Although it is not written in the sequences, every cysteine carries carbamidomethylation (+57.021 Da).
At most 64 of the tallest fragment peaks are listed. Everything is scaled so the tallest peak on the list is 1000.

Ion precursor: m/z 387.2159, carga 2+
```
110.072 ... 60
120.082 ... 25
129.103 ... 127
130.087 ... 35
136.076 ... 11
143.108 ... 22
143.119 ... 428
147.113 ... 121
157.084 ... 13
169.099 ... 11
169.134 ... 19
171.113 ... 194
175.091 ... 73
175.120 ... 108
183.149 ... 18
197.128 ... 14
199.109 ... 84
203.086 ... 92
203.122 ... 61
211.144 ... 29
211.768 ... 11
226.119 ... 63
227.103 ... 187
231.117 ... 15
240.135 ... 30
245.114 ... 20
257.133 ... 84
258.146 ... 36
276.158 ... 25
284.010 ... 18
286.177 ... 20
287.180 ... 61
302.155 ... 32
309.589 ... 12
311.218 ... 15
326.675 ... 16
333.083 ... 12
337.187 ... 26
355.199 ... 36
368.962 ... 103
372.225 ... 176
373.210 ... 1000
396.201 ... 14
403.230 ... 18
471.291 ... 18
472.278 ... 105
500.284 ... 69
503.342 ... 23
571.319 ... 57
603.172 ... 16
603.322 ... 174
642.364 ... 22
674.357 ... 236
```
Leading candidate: VAMVPQ[+0.9840]K
Estimated probability: 99%
Elemental formula: C34H60N8O10S | Mass error: +2.5 ppm | Share of listed intensity explained: 72% | Bond coverage: 6 of 6 | Species: Homo sapiens | Measured neutral mass: 772.417 Da | Order not shown by the fragments: none
Labelled peaks: y1-H2O at 129.103, y1-NH3 at 130.087, a2 at 143.119, y1 at 147.113, internal VP-CO at 169.134, b2 at 171.113, internal AM-CO at 175.091, internal VP at 197.128, internal PQ[+0.9840]-CO at 199.109, internal AM at 203.086, internal MV-CO at 203.122, internal PQ[+0.9840] at 227.103, internal MV at 231.117, y2-H2O at 258.146, y2 at 276.158, b3 at 302.155, y3-H2O at 355.199, y3 at 373.210, y4 at 472.278, y5 at 603.322, y6 at 674.357

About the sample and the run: Source organism: Homo sapiens. Proteins were proteolysed with trypsin. The fragmentation method was HCD.